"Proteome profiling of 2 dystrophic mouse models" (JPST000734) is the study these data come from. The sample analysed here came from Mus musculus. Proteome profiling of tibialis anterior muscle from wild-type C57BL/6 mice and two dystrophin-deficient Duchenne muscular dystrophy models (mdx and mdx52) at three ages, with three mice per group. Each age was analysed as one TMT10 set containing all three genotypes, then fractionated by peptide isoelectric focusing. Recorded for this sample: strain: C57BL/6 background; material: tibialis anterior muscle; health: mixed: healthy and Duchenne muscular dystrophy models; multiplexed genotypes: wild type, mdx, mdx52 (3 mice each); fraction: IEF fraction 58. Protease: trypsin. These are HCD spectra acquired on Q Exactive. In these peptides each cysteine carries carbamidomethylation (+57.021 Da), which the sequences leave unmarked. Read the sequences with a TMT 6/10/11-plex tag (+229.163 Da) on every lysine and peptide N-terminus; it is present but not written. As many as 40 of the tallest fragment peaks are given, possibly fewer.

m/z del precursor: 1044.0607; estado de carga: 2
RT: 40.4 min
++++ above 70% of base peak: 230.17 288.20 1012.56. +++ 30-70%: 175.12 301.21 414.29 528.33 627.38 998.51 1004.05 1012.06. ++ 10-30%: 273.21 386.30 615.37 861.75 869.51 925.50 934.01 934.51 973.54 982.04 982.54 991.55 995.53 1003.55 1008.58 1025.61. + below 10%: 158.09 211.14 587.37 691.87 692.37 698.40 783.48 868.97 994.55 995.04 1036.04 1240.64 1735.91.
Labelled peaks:
y1 +R: 175.12
y2 +L: 288.20
y5 +PLE: 627.38
y6 +R: 783.48
y8 +LE: 1025.61
b1 +A: 301.21
b2 +L: 414.29
b3 +N: 528.33
b4 +S: 615.37
y1-NH3: 158.09
y8-NH3: 1008.58
b5-CH4SO: 698.40
b8-CH4SO: 998.51
b10-CH4SO: 1240.64
b14-CH4SO: 1735.91
a1: 273.21
a2: 386.30
a4: 587.37
precursor-CH4SO++: 1012.06
PL internal: 211.14
whole tag: 230.17
precursor-CH4SO++ iso1: 1012.56
Peptide candidates: {"ALNSM(ox)GQDLERPLELR": "very strong, 99%"}
Modifications: oxidation on M5; Calculated monoisotopic mass: 2086.1044 Da; Share of listed intensity explained: 72%; Cleavages seen: 9 of 15; Protein: Desmoglein-1 (DSG1, Q02413); Location: 129-144; Organism: Homo sapiens; Order not fixed by the main ion series: M5-D8, L9-E10, P12-E14